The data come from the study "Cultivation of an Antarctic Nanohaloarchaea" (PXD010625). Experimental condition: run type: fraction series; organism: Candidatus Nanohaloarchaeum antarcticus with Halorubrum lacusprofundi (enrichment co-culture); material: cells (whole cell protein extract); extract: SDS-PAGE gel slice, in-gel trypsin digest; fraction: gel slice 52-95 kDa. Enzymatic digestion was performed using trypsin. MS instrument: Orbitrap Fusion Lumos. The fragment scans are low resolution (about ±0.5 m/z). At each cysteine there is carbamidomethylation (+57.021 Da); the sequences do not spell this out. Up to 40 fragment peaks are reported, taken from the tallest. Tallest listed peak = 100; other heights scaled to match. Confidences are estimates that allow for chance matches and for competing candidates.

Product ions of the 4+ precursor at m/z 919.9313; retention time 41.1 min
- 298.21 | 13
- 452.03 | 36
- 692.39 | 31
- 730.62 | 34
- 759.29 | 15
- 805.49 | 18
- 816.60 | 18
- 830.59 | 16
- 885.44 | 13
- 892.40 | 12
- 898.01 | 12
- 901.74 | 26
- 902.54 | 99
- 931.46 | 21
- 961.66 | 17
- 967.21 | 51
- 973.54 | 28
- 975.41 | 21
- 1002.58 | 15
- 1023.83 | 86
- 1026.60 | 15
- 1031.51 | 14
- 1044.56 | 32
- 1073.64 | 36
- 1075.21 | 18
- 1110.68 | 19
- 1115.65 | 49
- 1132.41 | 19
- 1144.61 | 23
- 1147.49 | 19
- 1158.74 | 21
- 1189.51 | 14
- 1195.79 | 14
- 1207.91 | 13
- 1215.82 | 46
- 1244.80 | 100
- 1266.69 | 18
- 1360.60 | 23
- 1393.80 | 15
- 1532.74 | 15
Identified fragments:
m/z 452.03: y8++
m/z 692.39: y6
m/z 805.49: y7
m/z 816.60: b16++
m/z 885.44: y8-NH3
m/z 901.74: y17++
m/z 902.54: y8
m/z 931.46: b9
m/z 967.21: y18++
m/z 973.54: y9
m/z 1023.83: y19++
m/z 1026.60: y10-H2O
m/z 1044.56: y10
m/z 1115.65: y11
m/z 1147.49: b11
m/z 1158.74: y22++
m/z 1215.82: y23++
m/z 1532.74: b15
Possible identities: {"TAPAEGPFCTDVDGNVLMDFTSHVAAAPLGYNNPK": "fairly high, 90%"}
Theoretical neutral mass: 3675.6974 Da
Precursor error: -0.4 ppm
Matched intensity: 56%
Cleavages seen: 14 of 34